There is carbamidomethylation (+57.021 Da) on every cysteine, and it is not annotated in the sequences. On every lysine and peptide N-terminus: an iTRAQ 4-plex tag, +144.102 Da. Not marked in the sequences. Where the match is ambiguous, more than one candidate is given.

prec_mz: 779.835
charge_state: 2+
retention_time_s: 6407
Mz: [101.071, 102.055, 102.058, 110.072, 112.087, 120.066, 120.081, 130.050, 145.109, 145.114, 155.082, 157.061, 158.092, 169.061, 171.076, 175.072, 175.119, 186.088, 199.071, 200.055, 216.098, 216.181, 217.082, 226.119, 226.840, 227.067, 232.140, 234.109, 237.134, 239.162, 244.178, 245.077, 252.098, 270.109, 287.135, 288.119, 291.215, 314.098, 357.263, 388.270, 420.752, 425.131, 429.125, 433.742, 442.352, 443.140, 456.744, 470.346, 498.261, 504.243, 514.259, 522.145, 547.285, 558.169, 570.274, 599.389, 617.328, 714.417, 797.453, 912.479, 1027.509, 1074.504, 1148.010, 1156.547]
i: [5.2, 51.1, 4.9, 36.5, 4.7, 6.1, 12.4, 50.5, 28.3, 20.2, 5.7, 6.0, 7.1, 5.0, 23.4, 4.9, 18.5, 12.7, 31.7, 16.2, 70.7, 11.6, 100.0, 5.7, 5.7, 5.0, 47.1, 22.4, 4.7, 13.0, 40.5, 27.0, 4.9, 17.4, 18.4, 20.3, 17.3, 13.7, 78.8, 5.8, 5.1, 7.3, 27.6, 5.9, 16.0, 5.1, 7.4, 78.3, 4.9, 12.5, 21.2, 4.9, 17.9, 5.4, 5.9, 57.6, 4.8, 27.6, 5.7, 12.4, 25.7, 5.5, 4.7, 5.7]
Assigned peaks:
- 120.066: y1
- 234.109: y2
- 244.178: b1
- 357.263: b2
- 470.346: b3
- 599.389: b4
- 714.417: b5
- 102.055: y1-H2O
- 216.098: y2-H2O
- 217.082: y2-NH3
- 287.135: y3-H2O
- 288.119: y3-NH3
- 797.453: b6-H3PO4
- 912.479: b7-H3PO4
- 1027.509: b8-H3PO4
- 1156.547: b9-H3PO4
- 216.181: a1
- 442.352: a3
- 158.092: internal-AN-CO
- 186.088: internal-AN
- 227.067: internal-ED-H2O
- 245.077: internal-ED
- 145.109: intact tag
First choice: VLIEDT[Phospho]DDEANT (confident)
Mods: phosphorylation on T6; Chemical formula: C58[13C]3H100N14[15N]O30P; Calculated mass: 1557.6569 Da; Intensity explained: 58%; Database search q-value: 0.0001; Protein: Solute carrier family 53 member 1 (Xpr1, Q9Z0U0); Position in protein: 684-695; Measured neutral mass: 1557.655 Da; Order taken from the database: T6-A10

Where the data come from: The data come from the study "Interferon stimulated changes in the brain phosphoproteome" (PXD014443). Taxonomy: Mus musculus. The sample: material: primary astrocytes; extract: singly phosphorylated peptides; fraction: 2. Digest: trypsin. The experiment used Q Exactive as its mass spectrometer.